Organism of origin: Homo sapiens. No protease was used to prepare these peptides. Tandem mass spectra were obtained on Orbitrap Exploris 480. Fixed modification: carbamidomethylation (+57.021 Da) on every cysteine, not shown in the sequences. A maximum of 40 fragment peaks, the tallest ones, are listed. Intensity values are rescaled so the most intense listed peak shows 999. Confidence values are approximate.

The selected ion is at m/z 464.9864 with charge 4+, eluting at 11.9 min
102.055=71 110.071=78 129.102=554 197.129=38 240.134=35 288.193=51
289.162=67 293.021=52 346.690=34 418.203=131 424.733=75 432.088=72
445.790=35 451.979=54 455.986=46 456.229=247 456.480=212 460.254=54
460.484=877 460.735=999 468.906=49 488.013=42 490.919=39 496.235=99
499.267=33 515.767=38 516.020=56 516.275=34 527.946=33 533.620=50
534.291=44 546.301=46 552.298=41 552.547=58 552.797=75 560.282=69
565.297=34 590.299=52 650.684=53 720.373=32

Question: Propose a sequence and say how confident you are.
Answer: EEKLTHKMEANKENR
Confidence in the match: high
Next best: none in contention

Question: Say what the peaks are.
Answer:
mz,ion
289.162,y2
418.203,y3
546.301,y4
496.235,y8^2
560.282,y9^2
490.919,y12^3
533.620,y13^3
499.267,b8^2
720.373,b12^2
424.733,b7-18^2
590.299,b10-18^2
102.055,a1
460.484,precursor-18^4
460.735,precursor-17^4
110.071,immonium H